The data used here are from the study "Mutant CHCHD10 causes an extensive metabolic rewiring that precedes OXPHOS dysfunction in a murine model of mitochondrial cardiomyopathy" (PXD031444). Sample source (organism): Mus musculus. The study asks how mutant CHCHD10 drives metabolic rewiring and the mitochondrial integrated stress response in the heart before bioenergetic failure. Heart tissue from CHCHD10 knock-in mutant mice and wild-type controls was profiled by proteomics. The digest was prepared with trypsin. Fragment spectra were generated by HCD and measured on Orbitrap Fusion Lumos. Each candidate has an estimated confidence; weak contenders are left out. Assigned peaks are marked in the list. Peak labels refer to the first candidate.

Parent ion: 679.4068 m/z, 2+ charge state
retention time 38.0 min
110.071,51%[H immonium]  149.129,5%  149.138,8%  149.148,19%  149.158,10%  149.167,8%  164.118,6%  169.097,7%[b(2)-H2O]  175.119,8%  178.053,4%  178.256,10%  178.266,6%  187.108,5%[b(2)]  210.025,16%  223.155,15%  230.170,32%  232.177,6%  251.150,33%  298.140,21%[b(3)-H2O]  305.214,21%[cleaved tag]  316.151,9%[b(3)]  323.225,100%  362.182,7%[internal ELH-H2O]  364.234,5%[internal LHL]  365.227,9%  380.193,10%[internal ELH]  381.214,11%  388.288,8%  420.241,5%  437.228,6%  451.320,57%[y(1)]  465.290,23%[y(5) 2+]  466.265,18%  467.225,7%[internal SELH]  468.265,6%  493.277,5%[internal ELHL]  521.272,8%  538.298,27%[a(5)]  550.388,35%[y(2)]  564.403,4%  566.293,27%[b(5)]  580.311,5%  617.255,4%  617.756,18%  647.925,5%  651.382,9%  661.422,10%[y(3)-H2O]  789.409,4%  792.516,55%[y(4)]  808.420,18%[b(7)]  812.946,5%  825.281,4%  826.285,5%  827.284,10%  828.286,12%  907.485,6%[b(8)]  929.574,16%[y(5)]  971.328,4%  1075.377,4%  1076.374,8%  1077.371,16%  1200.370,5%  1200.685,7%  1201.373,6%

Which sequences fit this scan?
VSELHLEVK[TMTpro] - 0.99

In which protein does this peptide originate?
Protein kinase C and casein kinase substrate in neurons protein 2 (Pacsin2, Q9WVE8), residues 93 to 101.